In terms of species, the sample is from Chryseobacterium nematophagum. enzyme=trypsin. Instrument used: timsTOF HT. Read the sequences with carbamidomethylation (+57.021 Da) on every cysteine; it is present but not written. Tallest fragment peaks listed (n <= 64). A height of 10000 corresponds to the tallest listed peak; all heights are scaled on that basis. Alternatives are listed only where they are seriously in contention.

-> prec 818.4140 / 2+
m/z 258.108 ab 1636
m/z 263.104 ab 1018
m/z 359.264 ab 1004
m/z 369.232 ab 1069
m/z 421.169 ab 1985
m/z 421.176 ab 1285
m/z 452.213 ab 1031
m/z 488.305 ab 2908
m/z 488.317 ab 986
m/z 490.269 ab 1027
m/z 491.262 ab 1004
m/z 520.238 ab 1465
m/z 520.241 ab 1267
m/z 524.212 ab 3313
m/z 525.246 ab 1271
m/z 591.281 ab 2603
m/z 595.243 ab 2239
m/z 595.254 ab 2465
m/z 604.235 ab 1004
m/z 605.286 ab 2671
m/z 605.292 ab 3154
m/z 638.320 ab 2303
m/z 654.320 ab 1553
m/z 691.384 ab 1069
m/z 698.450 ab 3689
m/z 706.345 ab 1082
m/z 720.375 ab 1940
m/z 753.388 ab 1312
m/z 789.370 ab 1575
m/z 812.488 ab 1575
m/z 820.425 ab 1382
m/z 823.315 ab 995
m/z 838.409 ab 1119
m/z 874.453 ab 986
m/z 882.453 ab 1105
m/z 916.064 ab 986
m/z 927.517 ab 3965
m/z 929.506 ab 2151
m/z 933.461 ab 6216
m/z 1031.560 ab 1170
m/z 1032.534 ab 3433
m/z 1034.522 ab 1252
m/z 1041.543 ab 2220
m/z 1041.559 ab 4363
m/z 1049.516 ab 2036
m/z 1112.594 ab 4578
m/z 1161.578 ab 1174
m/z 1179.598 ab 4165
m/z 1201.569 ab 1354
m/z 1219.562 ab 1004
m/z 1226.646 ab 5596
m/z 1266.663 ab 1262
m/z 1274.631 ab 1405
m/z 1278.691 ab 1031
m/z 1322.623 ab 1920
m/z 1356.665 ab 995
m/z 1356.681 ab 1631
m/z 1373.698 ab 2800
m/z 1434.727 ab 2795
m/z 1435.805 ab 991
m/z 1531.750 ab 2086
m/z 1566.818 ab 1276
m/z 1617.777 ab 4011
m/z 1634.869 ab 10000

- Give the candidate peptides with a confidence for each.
  DFFNANDNPIELVK
Reliability: 99%

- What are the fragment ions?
  1226.646 (y11+), 1112.594 (y10+), 1041.559 (y9+), 927.517 (y8+), 698.450 (y6+), 524.212 (b4+), 488.305 (y4+), 1373.698 (y12+), 595.254 (b5+), 1356.681 (y12-NH3+), 812.488 (y7+), 263.104 (b2+), 359.264 (y3+)
Likely also present: DAAYVAAQNGTIVFVNTLDGSAAGK (3+, m/z 818.41): 258.108 (b3+), 421.169 (b4+), 520.241 (b5+), 591.281 (b6+), 605.292 (y7+), 933.461 (y10+), 1032.534 (y11+), 1179.598 (y12+), 1274.631 (b13+)